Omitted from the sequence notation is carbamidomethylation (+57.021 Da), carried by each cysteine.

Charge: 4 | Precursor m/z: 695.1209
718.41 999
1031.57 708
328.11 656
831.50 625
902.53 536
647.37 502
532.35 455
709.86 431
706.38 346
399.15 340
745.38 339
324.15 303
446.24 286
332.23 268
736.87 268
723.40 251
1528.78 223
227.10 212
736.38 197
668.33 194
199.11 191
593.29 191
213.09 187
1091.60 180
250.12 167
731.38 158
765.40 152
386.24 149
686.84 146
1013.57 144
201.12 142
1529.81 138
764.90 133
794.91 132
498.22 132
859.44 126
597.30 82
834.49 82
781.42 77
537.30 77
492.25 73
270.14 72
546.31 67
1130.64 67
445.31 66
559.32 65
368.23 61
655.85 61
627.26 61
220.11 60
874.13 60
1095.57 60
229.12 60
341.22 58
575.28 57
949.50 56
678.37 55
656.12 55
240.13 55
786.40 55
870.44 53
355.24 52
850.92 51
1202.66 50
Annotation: y3 (332.23); y4 (445.31); y5 (532.35); y6 (647.37); y7 (718.41); y8 (831.50); y9 (902.53); y10 (1031.57); y11 (1130.64); y15 (1528.78); y15(2+) (764.90); b15(2+) (731.38); y10-H2O (1013.57); y22-NH3(2+) (1091.60); internal PE-CO (199.11); internal TV (201.12); internal PD (213.09); internal PE (227.10); internal VE (229.12); internal PAT (270.14); internal PPE (324.15); internal PDD (328.11); internal KGTV (386.24); internal PDDA (399.15); internal PPEPA (492.25); internal PDDAV (498.22); internal PPEPAT (593.29); internal PDDAVE (627.26); y15(2+)+i (765.40)
Best hit: SAPPEPATLKGTVPDDAVEALADSLGKK
How sure: very likely
Calculated mass: 2776.4495 Da
Precursor error: +1.8 ppm
Backbone bonds with an ion: 11 of 27
Protein's organism: Homo sapiens
Precursor neutral mass: 2776.454 Da
Order taken from the database: S1-V13, P14-D15, D16-A17, G26-K28

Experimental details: Sample organism: Homo sapiens. The sample: material: colon mucosa biopsy; clinical group: rheumatoid arthritis, gastrointestinal healthy; method: label-free LC-MS/MS, Q Exactive Plus, positive DDA. The technique used to fragment the peptides was HCD.